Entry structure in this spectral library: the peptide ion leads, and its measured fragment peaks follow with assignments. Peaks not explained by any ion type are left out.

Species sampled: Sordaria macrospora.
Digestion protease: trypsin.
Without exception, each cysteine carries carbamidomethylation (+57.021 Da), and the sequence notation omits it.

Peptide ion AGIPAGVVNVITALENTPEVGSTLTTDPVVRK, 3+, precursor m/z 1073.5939
-----
226.118  14% PAG internal
227.102  6% PE internal
242.150  6% b(3)
325.187  24% PAGV internal
424.257  19% PAGVV internal
538.301  12% PAGVVN internal
566.331  6% b(7)
598.405  86% y(5)
637.366  25% y(12)(2+)
713.432  6% y(6)
814.484  6% y(7)
915.519  10% y(8)
1028.597  15% y(9)
1129.665  5% y(10)
1171.148  11% y(22)(2+)
1216.694  7% y(11)
1273.711  44% y(12)
1318.733  5% y(25)-NH3(2+)
1327.215  13% y(25)(2+)
1327.727  28% y(25)(2+)+i
1372.778  9% y(13)
1598.876  100% y(15)
1699.922  8% y(16)
1700.954  6% b(18)-NH3
1813.951  15% y(17)
1943.001  22% y(18)
2056.057  4% y(19)
2127.137  15% y(20)
2228.162  40% y(21)
2323.235  4% y(22)-H2O
2536.340  7% y(24)-H2O
2554.375  50% y(24)
2809.493  28% y(27)
2880.526  15% y(28)
2977.581  62% y(29)
-----
Probability: 99%

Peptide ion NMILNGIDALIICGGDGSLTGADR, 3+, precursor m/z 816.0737
-----
175.119  14% y(1)
218.060  4% CG internal
218.095  15% a(2)
246.090  20% b(2)
285.155  4% LNG internal
290.145  6% y(2)
300.156  3% IDA internal
359.174  30% b(3)
390.107  7% CGGD internal
400.183  3% NGID internal
418.203  18% y(4)
472.253  4% b(4)
519.251  25% y(5)
626.293  4% b(6)-NH3
632.335  15% y(6)
643.317  9% b(6)
719.372  9% y(7)
739.372  3% b(7)-NH3
756.400  6% b(7)
758.380  4% y(8)-H2O
776.388  57% y(8)
871.426  8% b(8)
891.418  15% y(9)
924.466  4% b(9)-H2O
925.444  12% b(9)-NH3
942.476  25% b(9)
948.434  28% y(10)
987.438  7% y(11)-H2O
1005.459  99% y(11)
1037.536  3% b(10)-H2O
1038.539  12% b(10)-NH3
1055.549  25% b(10)
1147.473  8% y(12)-H2O
1151.601  3% b(11)-NH3
1165.488  100% y(12)
1168.620  5% b(11)
1169.633  7% b(11)+i
1260.558  3% y(13)-H2O
1261.533  5% y(13)-NH3
1278.577  53% y(13)
1391.646  15% y(14)
-----
Probability: 99%

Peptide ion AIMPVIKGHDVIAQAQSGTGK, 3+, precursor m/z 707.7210
-----
169.133  21% PV-CO internal
185.128  99% b(2)
197.129  22% PV internal
204.133  7% y(2)
242.186  7% IK internal
310.212  13% PVI internal
316.168  6% b(3)
328.169  12% MPV internal
362.201  10% y(4)
441.251  4% IMPV internal
449.233  27% y(5)
560.268  11% y(6)-NH3
577.292  14% y(6)
581.322  4% b(11)(2+)
632.385  6% PVIKGH internal
648.331  48% y(7)
748.893  5% y(15)(2+)
759.363  20% y(8)-NH3
764.427  4% b(15)-NH3(2+)
776.385  31% y(8)
847.424  100% y(9)
894.985  9% y(18)-NH3(2+)
903.503  29% y(18)(2+)
943.485  5% y(10)-NH3
969.013  5% y(19)(2+)
1059.572  20% y(11)
1174.593  19% y(12)
1311.654  14% y(13)
1368.680  32% y(14)
1787.960  9% y(18)-H2O
-----
Probability: 99%

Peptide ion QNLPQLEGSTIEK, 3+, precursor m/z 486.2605
-----
102.055  25% immonium E
129.102  15% y(1)-H2O
130.087  9% y(1)-NH3
147.113  12% y(1)
215.138  8% TI internal
225.097  8% b(2)-H2O
226.082  6% b(2)-NH3
226.118  35% PQ internal
243.108  25% b(2)
243.134  9% LE internal
258.145  18% y(2)-H2O
276.155  23% y(2)
328.197  4% a(3)
338.182  19% b(3)-H2O
339.167  6% b(3)-NH3
339.202  6% LPQ internal
356.191  72% b(3)
359.193  4% GSTI internal
389.239  13% y(3)
436.220  7% b(4)-NH3
453.245  16% b(4)
490.287  11% y(4)
563.293  18% b(5)-H2O
564.280  13% b(5)-NH3
577.320  11% y(5)
581.305  40% b(5)
616.330  3% y(6)-H2O
634.340  100% y(6)
676.381  3% b(6)-H2O
677.356  7% b(6)-NH3
694.384  8% b(6)
745.370  29% y(7)-H2O
763.383  67% y(7)
876.464  26% y(8)
-----
Probability: 99%

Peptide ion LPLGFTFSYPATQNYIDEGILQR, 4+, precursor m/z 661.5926
-----
211.143  5% b(2)
217.081  2% DE-CO internal
229.118  3% ID internal
242.149  2% LQ internal
243.108  3% QN internal
245.076  5% DE internal
252.134  6% PAT-H2O internal
268.165  3% PLG internal
270.143  5% PAT internal
286.150  4% y(2)-NH3
302.097  4% DEG internal
303.177  11% y(2)
344.156  4% TQN internal
398.204  6% PATQ internal
399.234  3% y(3)-NH3
415.232  5% PLGF internal
416.261  35% y(3)
500.325  2% a(5)
507.218  2% TQNY internal
512.246  16% PATQN internal
516.281  2% PLGFT internal
528.320  3% b(5)
529.345  8% y(4)
586.366  43% y(5)
611.350  2% b(6)-H2O
629.360  5% b(6)
663.346  2% PLGFTF internal
675.308  17% PATQNY internal
697.397  5% y(6)-H2O
715.408  36% y(6)
776.429  5% b(7)
800.412  2% y(14)-H2O(2+)
830.436  100% y(7)
845.454  32% b(8)-H2O
863.464  15% b(8)
943.517  35% y(8)
1008.518  11% b(9)-H2O
1026.531  22% b(9)
1106.588  9% y(9)
1220.613  5% y(10)
1617.816  5% y(14)
1700.826  5% b(15)
-----
Probability: 99%